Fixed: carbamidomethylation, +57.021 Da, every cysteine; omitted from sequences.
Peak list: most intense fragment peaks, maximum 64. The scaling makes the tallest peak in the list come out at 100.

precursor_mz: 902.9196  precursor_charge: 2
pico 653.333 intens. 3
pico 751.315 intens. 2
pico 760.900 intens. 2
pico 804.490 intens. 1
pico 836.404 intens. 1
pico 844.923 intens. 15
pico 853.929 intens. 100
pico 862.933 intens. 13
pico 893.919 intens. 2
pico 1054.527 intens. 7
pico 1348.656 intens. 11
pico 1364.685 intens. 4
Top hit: EVDT(+79.97)ILFAEFQAWR 0.60
Peak identities: [(751.32, "b6"), (836.40, "y6"), (853.93, "p-H3PO4(2+)"), (893.92, "p-H2O(2+)"), (1054.53, "y8")]

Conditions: Sample: Homo sapiens. The digesting enzyme was trypsin. Spectra were acquired on Q Exactive.